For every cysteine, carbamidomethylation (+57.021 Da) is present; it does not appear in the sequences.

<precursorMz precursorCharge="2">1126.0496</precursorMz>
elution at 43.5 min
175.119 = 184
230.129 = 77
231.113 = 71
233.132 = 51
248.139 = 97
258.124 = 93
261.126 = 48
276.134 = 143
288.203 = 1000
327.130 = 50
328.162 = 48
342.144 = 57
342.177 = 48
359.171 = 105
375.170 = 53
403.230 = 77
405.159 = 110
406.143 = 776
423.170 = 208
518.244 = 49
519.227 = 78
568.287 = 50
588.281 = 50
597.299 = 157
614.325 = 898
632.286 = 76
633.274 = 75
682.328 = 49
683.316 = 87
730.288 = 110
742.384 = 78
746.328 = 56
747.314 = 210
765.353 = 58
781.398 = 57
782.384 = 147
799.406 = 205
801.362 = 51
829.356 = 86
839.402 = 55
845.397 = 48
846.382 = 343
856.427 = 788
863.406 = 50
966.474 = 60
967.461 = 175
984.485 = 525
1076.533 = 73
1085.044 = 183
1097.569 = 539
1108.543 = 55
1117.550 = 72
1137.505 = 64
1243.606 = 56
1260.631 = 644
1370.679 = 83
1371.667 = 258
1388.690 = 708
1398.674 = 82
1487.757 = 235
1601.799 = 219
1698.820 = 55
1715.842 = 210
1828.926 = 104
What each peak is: 175.119 = y1, 288.203 = y2, 403.230 = y3, 614.325 = y5, 742.384 = y6, 799.406 = y7, 856.427 = y8, 984.485 = y9, 1097.569 = y10, 1260.631 = y11, 1388.690 = y12, 1487.757 = y13, 1601.799 = y14, 1715.842 = y15, 1828.926 = y16, 276.134 = b2, 423.170 = b3, 863.406 = b7, 597.299 = y5-NH3, 781.398 = y7-H2O, 782.384 = y7-NH3, 839.402 = y8-NH3, 966.474 = y9-H2O, 967.461 = y9-NH3, 1243.606 = y11-NH3, 1370.679 = y12-H2O, 1371.667 = y12-NH3, 1698.820 = y15-NH3, 258.124 = b2-H2O, 359.171 = b3-CH4SO, 405.159 = b3-H2O, 406.143 = b3-NH3, 518.244 = b4-H2O, 519.227 = b4-NH3, 632.286 = b5-H2O, 633.274 = b5-NH3, 746.328 = b6-H2O, 747.314 = b6-NH3, 845.397 = b7-H2O, 846.382 = b7-NH3, 1137.505 = b9-NH3, 248.139 = a2, 233.132 = int(M[Oxidation]L-CO), 261.126 = int(M[Oxidation]L), 327.130 = int(PND), 328.162 = int(NNV), 342.177 = int(LNN), 375.170 = int(M[Oxidation]LN)
Suggested sequence: QFM[Oxidation]LNNVQYLQGGQPNDLR [secure, 99%]
PTMs: oxidation on M3 | Elemental formula: C97H151N29O31S | Theoretical neutral mass: 2250.0852 Da | Cleavages seen: 16 of 18 | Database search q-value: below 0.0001 | Precursor neutral mass: 2250.085 Da | Order taken from the database: Q1-F2, P15-N16

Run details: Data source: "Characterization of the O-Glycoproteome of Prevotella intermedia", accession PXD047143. The sample originates from Prevotella intermedia ATCC 25611 = DSM 20706. Sample details: strain: ATCC 25611. Proteolytic enzyme: trypsin. Acquisition was done on Orbitrap Fusion Lumos.